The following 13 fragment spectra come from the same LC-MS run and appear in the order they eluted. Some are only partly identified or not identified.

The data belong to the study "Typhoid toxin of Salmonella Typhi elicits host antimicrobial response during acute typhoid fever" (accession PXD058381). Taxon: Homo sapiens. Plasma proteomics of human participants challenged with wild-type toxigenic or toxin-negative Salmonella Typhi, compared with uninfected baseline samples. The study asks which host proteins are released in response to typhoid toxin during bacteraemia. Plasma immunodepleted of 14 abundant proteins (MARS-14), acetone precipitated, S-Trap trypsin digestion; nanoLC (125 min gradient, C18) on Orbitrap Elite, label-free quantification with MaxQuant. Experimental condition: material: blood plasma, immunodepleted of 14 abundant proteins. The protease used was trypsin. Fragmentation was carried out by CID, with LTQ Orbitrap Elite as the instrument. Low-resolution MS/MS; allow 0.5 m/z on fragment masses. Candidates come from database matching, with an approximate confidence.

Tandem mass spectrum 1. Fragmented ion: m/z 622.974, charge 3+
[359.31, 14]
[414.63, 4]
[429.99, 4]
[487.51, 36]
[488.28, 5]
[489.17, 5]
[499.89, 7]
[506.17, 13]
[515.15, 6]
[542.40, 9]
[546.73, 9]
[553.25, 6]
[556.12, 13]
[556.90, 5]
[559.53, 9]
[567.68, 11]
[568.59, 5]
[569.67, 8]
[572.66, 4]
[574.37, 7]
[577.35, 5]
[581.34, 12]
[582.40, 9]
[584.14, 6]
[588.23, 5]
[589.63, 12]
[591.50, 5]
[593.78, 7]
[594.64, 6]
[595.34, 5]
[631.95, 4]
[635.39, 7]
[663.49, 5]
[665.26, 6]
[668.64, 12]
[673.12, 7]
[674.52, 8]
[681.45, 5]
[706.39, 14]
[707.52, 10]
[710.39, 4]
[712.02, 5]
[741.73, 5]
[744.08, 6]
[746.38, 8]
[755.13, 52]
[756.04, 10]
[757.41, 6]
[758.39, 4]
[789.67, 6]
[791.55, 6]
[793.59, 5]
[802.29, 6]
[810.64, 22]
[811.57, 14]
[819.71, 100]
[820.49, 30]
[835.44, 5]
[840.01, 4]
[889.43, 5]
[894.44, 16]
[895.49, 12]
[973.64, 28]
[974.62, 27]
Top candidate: TKESSSHHPGIAEFPSR
Assignment confidence: confident
Other candidates: nothing close
Monoisotopic mass: 1865.9020 Da
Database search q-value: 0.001
Peptide ends: one end was not made by the enzyme
Peak annotations:
ion	m/z
y15^2 or y7	819.71
y14^2 or b14^2	755.13
y9^2	487.51
y9	973.64
y15-H2O^2	810.64
b8	894.44
y6	706.39
y3 or b3	359.31
y4	506.17
y10^2	556.12
b11^2	581.34
y16^3	589.63
y5	635.39
b7	757.41
b13^2	681.45

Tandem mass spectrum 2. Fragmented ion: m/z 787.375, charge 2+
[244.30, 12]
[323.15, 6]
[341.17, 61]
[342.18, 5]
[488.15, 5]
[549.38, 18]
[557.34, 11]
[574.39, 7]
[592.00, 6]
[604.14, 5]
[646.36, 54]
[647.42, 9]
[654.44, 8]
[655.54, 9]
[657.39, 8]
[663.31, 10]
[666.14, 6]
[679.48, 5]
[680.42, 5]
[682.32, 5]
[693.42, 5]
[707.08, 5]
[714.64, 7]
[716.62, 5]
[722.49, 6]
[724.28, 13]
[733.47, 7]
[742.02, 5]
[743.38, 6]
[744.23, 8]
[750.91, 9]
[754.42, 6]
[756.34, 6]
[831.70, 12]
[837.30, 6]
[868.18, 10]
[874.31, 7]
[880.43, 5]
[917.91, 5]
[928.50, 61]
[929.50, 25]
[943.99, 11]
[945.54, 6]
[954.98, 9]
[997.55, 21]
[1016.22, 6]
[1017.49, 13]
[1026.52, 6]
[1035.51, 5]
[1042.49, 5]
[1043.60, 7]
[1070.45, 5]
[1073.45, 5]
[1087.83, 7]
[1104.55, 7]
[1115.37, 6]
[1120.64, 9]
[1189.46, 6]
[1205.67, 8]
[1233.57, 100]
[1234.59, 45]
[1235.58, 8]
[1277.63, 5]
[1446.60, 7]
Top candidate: ITC[Carbamidomethyl]RN[Deamidated]GQWSEPPK
Assignment confidence: probable
Other candidates: nothing close
Monoisotopic mass: 1572.7355 Da
Peak annotations:
ion	m/z
b10	1233.57
y3	341.17
y8	928.50
b5	646.36
b10 iso1	1234.59
y8 iso1	929.50
b8	1017.49
y2	244.30
y5	557.34
b5 iso1	647.42
a10	1205.67
b9	1104.55
y9	1043.60
y9-NH3	1026.52
y6	743.38
y11^2	680.42

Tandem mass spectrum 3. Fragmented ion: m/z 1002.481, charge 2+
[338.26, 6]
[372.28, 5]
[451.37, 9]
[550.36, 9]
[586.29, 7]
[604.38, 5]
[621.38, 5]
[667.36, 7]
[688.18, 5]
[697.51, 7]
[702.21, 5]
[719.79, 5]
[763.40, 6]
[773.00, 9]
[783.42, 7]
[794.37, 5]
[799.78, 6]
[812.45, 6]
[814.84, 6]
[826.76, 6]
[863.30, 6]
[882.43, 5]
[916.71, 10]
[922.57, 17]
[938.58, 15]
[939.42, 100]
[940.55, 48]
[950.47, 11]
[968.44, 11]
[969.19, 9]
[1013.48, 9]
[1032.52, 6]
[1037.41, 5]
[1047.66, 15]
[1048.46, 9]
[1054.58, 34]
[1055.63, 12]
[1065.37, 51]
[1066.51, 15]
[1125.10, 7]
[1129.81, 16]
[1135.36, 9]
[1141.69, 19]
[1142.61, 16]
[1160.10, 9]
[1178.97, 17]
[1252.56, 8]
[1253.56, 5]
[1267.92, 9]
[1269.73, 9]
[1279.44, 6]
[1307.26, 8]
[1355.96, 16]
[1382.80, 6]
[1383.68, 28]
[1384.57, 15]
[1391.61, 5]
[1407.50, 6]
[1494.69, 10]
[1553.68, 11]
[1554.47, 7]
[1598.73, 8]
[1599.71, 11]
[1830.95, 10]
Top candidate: KYNSQNQSN[Deamidated]NQFVLYR
Assignment confidence: confident
Other candidates: nothing close
Monoisotopic mass: 2002.9497 Da
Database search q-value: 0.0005
Peak annotations:
ion	m/z
y7	939.42
b9	1065.37
y7 iso1	940.55
y8	1054.58
y11	1383.68
y9	1141.69
y7-NH3	922.57
y9 iso1	1142.61
y15^2	938.58
y11 iso1	1384.57
b9 iso1	1066.51
y8 iso1	1055.63
b8	950.47
b13	1553.68
y12-NH3	1494.69
y4	550.36
y10	1269.73
y3	451.37
y10-NH3	1252.56
y13	1598.73
y5	697.51
b7	863.30
y2	338.26
b5-NH3	604.38
y10-NH3 iso1	1253.56
b5	621.38

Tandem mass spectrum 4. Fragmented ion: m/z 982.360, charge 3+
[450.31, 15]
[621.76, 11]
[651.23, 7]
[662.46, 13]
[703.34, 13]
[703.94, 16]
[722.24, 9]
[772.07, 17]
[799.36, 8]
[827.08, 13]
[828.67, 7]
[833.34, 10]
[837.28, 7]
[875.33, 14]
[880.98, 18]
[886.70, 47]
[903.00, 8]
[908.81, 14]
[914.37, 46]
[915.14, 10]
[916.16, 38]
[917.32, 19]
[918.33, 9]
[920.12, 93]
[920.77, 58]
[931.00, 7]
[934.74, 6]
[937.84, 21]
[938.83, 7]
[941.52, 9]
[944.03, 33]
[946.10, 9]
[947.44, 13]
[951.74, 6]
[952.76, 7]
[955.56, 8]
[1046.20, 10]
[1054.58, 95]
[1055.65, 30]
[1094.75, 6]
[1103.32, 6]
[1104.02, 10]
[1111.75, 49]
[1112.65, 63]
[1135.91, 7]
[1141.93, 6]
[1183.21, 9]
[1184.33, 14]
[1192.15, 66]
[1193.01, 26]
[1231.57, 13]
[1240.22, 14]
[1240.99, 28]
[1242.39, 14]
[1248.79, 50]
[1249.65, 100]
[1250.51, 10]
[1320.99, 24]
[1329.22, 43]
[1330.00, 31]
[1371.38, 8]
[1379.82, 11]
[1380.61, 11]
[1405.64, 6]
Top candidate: DATC[Carbamidomethyl]NC[Carbamidomethyl]DYNC[Carbamidomethyl]QHYMEC[Carbamidomethyl]C[Carbamidomethyl]PDFKR via the M+1 peak
Assignment confidence: probable
Other candidates: nothing close
Monoisotopic mass: 2943.0598 Da
Peak annotations:
ion	m/z
y15^2	1054.58
y20^3	920.12
y17^2	1192.15
y18^2	1248.79
y16^2 or y8	1111.75
y19^3	886.70
y19^2	1329.22
y13^2	916.16
y21^3	944.03
y11^2	772.07
y3	450.31
y9	1242.39
y10^2 or y15^3	703.34
y5	662.46
y20^2	1379.82
y9^2	621.76
y18^3	833.34
b6	722.24
b7	837.28
y10	1405.64
b17^2	1141.93

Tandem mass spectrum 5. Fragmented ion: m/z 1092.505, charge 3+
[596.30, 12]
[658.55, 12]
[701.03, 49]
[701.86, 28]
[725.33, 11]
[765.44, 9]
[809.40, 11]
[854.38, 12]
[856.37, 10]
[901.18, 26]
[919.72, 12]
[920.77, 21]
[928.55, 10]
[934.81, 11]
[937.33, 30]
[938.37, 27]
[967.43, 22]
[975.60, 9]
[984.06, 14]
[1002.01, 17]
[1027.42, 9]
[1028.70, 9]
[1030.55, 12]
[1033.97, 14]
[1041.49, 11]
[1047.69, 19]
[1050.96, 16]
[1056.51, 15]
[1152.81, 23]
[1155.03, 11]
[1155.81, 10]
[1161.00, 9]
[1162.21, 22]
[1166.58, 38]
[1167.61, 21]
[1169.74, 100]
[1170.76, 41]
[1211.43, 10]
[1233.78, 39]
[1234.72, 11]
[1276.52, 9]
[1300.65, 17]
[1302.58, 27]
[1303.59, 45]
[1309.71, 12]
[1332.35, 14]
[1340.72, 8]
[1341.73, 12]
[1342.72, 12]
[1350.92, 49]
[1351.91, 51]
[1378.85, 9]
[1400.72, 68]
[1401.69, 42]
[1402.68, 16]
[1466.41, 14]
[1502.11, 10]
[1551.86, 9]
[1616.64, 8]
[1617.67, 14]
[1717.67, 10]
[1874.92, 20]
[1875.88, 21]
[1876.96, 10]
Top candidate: WSAETPHKPQ[Deamidated]FTFTSEPHAQLEENFC[Carbamidomethyl]R
Assignment confidence: possible
Other candidates: WSAETPHKPQFTFTSEPHAQLEENFC[Carbamidomethyl]R via the M+1 peak [unlikely]
Peak annotations, taking the likeliest candidate:
ion	m/z
y19^2	1169.74
y11	1400.72
y22^2	1350.92
y11^2	701.03
y10	1303.59
y20^2	1233.78
y9	1166.58
b8	937.33
y21^2	1302.58
y22^3	901.18
y7	967.43
y9 iso1	1167.61
y24^2	1466.41
y26^3	1030.55
b17^3	658.55
y4	596.30
y6	854.38
b7	809.40
b20^2	1155.03
y23^3	934.81
y5	725.33
y14	1717.67
y25^2	1502.11
y12^2	765.44
y19-H2O^2	1161.00
b23^2	1340.72
y13	1616.64

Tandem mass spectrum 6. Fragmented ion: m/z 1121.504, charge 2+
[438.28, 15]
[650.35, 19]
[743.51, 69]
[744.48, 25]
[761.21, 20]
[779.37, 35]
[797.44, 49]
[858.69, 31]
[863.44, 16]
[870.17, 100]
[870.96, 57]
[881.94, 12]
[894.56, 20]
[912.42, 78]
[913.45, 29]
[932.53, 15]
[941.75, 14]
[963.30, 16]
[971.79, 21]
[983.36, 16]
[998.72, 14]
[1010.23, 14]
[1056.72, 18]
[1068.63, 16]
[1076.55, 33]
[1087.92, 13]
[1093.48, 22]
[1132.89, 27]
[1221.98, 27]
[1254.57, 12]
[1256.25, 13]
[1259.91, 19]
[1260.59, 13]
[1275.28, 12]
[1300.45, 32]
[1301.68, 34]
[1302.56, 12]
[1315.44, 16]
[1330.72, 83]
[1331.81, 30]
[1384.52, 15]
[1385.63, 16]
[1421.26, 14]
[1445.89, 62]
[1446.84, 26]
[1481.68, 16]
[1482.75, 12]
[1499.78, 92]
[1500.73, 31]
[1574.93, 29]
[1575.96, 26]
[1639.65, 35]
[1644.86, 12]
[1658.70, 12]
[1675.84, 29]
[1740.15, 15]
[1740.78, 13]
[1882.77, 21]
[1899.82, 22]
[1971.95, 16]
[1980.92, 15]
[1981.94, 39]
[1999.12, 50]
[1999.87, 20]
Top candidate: [Formyl]-KC[Carbamidomethyl]SYTEDAQC[Carbamidomethyl]IDGTIEVPK
Assignment confidence: likely
Other candidates: K[Formyl]C[Carbamidomethyl]SYTEDAQC[Carbamidomethyl]IDGTIEVPK [unlikely]; KC[Carbamidomethyl]S[Formyl]YTEDAQC[Carbamidomethyl]IDGTIEVPK [unlikely]
The peaks do not settle the modification site.
Peak annotations, taking the likeliest candidate:
ion	m/z
b12	1499.78
y12	1330.72
b7	912.42
y7	743.51
y13	1445.89
b17	1999.12
b6	797.44
b17-NH3	1981.94
b14-H2O	1639.65
b12 iso1	1500.73
y8	858.69
y12 iso1	1331.81
y15	1675.84
b7 iso1	913.45
y14	1574.93
y14 iso1	1575.96
y13 iso1	1446.84
y7 iso1	744.48
b9-H2O	1093.48
b16	1899.82
y9	971.79
b16-NH3	1882.77
b7-H2O	894.56
y11	1259.91
b5-H2O	650.35
b11 iso1	1385.63
b8	983.36
b12-H2O	1481.68
b11	1384.52
b17-H2O	1980.92
b10-NH3	1254.57

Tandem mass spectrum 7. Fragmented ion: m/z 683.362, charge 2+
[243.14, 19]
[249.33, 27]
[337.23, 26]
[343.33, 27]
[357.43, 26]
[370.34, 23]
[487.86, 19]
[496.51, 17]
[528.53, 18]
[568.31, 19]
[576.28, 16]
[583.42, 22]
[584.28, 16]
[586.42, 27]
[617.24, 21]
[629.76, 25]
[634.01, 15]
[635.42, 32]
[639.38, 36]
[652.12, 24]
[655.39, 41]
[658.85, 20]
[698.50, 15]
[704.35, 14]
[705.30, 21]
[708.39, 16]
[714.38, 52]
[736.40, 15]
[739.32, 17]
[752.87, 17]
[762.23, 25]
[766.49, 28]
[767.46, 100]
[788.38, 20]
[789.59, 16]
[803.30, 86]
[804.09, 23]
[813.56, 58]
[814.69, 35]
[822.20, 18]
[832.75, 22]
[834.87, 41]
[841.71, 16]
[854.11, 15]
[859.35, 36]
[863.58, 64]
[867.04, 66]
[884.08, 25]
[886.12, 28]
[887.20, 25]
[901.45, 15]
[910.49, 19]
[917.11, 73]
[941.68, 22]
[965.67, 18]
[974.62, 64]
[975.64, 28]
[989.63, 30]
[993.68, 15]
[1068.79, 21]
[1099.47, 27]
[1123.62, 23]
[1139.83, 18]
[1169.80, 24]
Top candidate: FYNQVS[Formyl]TPLLR
Assignment confidence: unlikely
Other candidates: FYNQVST[Formyl]PLLR [unlikely]
The peaks do not settle the modification site.
Peak annotations, taking the likeliest candidate:
ion	m/z
b6	767.46
y7	813.56
y6	714.38
y7 iso1	814.69
y8	941.68
y9^2	528.53
b8	965.67

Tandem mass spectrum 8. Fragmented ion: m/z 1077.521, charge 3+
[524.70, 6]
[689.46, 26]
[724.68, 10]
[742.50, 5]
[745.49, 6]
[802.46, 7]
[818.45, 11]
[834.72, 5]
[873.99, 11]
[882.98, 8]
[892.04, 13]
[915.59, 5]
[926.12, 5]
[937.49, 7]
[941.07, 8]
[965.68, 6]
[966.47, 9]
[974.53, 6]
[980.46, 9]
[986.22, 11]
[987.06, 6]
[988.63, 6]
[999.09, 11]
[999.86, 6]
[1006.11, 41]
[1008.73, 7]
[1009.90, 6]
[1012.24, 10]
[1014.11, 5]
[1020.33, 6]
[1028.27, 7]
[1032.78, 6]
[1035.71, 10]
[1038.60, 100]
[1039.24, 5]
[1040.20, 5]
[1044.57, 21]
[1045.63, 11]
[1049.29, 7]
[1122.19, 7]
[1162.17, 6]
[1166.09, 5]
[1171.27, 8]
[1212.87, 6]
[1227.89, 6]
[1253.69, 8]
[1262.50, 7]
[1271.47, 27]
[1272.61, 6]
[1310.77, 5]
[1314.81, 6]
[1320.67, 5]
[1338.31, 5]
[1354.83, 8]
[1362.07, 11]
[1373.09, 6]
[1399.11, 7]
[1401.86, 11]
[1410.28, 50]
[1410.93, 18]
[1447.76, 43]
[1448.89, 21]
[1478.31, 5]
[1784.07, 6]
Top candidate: WSHPPSC[Carbamidomethyl]IKTDC[Carbamidomethyl]LSLPSFENAIPMGEKK via the M+1 peak
Assignment confidence: probable
Other candidates: nothing close
Monoisotopic mass: 3228.5406 Da
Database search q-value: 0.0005
Peak annotations:
ion	m/z
y25^2	1410.28
y13	1447.76
b22^2	1271.47
y6	689.46
y13 iso1	1448.89
b15^2	892.04
y26^3 or b26^3	986.22
y24^2	1362.07
y13^2	724.68
b15-H2O^2	882.98
b19^2	1122.19
y7	802.46
b26^2	1478.31
b23-H2O^2	1310.77

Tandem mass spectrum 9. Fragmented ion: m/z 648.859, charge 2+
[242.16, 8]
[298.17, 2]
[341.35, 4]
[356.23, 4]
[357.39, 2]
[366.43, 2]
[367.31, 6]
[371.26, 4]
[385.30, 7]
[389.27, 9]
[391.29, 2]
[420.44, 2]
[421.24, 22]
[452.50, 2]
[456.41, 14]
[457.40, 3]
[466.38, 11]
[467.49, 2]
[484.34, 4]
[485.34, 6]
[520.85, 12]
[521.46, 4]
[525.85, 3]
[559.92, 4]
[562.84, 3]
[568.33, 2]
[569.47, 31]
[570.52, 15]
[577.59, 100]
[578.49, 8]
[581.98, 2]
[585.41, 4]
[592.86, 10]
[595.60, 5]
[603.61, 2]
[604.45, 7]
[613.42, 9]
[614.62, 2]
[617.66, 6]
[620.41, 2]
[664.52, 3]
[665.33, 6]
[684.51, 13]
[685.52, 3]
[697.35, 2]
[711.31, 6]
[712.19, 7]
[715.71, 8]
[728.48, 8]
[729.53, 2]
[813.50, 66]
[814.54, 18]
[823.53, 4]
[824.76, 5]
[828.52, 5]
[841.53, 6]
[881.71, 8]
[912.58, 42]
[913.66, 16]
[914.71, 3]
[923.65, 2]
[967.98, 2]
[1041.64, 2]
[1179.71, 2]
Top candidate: unassigned

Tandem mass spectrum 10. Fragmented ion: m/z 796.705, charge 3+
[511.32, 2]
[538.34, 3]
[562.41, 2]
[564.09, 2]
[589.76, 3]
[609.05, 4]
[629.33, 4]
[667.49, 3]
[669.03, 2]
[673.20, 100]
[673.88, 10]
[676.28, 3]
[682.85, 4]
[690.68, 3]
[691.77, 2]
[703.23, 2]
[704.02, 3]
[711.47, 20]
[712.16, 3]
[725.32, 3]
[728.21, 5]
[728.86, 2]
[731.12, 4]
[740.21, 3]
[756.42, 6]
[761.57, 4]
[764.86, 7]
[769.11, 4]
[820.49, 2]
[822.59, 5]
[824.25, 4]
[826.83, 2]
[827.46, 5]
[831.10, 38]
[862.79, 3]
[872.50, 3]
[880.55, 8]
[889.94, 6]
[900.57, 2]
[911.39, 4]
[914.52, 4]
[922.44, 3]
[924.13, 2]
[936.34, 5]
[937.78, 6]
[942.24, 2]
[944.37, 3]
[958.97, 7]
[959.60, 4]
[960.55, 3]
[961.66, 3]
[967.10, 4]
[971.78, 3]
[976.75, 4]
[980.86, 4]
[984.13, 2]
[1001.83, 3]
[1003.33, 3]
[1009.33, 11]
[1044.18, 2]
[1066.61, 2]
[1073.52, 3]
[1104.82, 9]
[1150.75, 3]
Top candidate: C[Pyro-carbamidomethyl]LDPC[Carbamidomethyl]VVSEENMNKNNIQLK
Assignment confidence: likely
Other candidates: nothing close
Peak annotations:
ion	m/z
y17^3 or y11^2	673.20
y14^2	831.10
y6-H2O or y18^3	711.47
y17^2	1009.33
b7	827.46
b8	914.52
b5	629.33
y8	971.78

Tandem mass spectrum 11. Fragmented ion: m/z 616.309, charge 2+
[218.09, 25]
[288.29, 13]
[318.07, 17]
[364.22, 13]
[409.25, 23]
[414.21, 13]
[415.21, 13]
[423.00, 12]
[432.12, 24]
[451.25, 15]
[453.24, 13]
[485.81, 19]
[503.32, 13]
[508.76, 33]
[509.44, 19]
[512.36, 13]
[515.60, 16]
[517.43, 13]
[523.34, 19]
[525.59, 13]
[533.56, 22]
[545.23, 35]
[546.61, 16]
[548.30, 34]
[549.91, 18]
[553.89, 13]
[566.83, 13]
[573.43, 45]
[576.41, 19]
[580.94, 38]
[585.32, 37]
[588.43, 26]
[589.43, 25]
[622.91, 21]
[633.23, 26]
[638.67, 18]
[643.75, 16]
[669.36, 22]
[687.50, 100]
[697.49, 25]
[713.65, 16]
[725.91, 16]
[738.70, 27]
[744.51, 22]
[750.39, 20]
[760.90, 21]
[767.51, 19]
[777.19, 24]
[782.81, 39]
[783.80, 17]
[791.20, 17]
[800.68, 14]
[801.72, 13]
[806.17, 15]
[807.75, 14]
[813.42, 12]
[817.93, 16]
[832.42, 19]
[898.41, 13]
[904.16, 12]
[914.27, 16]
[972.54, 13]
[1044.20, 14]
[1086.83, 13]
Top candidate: [Formyl]-GMTNINDGLLR
Assignment confidence: probable
Other candidates: nothing close
Monoisotopic mass: 1230.6027 Da
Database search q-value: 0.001
Peak annotations:
ion	m/z
y6	687.50
y5	573.43
b5	545.23
y9^2	508.76
b4	432.12
y6-H2O	669.36
b3	318.07
y7	800.68
b4-NH3	415.21
y2	288.29
b4-H2O	414.21
b8-H2O	813.42

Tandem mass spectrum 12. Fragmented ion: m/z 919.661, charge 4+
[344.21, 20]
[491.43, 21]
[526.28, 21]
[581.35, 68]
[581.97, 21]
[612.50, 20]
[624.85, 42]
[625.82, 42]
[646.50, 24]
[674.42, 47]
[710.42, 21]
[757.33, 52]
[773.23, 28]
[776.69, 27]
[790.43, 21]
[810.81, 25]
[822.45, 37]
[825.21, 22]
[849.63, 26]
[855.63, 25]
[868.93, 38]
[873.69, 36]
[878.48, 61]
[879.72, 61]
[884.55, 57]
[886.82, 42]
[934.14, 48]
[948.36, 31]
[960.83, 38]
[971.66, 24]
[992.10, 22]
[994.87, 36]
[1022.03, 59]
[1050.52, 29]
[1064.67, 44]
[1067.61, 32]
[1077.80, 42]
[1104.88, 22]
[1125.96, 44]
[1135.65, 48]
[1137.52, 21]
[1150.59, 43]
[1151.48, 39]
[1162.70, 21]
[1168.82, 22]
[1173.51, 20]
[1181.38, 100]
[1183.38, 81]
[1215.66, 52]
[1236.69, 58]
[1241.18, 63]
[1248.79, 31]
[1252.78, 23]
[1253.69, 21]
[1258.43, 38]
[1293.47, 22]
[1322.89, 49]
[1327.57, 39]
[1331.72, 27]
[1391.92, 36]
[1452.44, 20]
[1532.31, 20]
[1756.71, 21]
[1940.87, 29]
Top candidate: AD[Dehydrated]DKVYPGEQYTYMLLATEEQSPGEGDGNC[Carbamidomethyl]VTR
Assignment confidence: unlikely
Other candidates: ADD[Dehydrated]KVYPGEQYTYMLLATEEQSPGEGDGNC[Carbamidomethyl]VTR [unlikely]
The peaks do not settle the modification site.
Peak annotations, taking the likeliest candidate:
ion	m/z
y11^2	581.35
y8	878.48
b13^2	757.33
b6	674.42
y10	1064.67
b20^2	1150.59
b11^2 or y12^2	624.85
b22^2	1258.43
y18^2	960.83
b14^2	822.45
b10-H2O	1067.61
y12 or b11	1248.79
b17	1940.87
b12-H2O	1331.72
a6	646.50
b15	1756.71

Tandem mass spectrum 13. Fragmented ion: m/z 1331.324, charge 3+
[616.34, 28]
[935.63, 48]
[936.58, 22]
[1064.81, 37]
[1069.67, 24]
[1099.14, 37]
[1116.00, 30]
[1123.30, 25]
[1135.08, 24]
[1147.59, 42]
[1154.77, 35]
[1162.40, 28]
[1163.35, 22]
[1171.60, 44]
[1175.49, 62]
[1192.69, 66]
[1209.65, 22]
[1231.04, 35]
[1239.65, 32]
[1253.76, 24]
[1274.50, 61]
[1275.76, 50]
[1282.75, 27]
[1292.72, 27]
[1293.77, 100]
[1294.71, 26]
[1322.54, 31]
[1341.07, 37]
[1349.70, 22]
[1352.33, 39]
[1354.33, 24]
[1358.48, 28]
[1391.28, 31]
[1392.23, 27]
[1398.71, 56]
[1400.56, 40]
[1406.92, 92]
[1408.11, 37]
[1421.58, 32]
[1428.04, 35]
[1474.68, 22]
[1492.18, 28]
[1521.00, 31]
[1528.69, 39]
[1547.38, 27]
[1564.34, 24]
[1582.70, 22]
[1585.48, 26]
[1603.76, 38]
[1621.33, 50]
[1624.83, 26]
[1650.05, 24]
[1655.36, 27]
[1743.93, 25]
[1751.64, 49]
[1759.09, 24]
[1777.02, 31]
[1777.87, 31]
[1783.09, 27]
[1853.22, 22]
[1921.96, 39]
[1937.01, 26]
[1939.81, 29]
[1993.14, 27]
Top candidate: AASGTTGTYQEWKDKAQNLYQELLTQEGQASFQGLK via the M+2 peak
Assignment confidence: likely
Other candidates: AASGTTGTYQEWKDKAQN[Deamidated]LYQELLTQEGQASFQGLK via the M+1 peak [unlikely]
A deamidated peptide is hard to tell from a heavier isotope of the unmodified one.
Peak annotations, taking the likeliest candidate:
ion	m/z
y12	1293.77
y13	1406.92
y11	1192.69
y30^2	1751.64
y9	935.63
b21^2	1171.60
b27^2	1528.69
y10	1064.81
y13 iso1	1408.11
y16	1777.02
y16 iso1	1777.87
b23^2	1292.72
y12 iso1	1294.71
b15	1624.83
b12	1253.76
y16-H2O	1759.09
y9 iso1	936.58